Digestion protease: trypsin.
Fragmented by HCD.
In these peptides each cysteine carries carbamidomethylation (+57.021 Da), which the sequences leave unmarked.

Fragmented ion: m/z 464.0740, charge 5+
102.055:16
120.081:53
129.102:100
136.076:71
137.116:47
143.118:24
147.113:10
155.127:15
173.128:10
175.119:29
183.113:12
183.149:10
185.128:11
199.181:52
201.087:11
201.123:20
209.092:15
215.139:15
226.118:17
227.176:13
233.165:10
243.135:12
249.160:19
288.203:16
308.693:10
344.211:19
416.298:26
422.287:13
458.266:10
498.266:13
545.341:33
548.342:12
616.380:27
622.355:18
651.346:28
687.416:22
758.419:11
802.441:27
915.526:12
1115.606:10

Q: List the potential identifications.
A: LLNKFDKTIKAELDAAEKLR
Estimated confidence: almost certain, 99%

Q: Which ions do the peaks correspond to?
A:
  102.055 immonium E
  120.081 immonium F
  175.119 y1
  199.181 a2
  201.087 AE internal
  215.139 TI internal
  227.176 b2
  243.135 EL internal
  288.203 y2
  308.693 b5 2+
  344.211 y6 2+
  416.298 y3
  458.266 y8 2+
  545.341 y4
  616.380 b5
  622.355 y11 2+
  687.416 y6
  802.441 y7
  915.526 y8
  1115.606 y10

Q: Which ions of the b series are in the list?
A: b2 and b5.

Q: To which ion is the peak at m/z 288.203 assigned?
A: For m/z 288.203, the assignment is y2: the last 2 residues (LR), charge 1+.

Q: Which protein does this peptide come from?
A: Aspartyl/asparaginyl beta-hydroxylase (ASPH, Q12797), residues 333 to 352.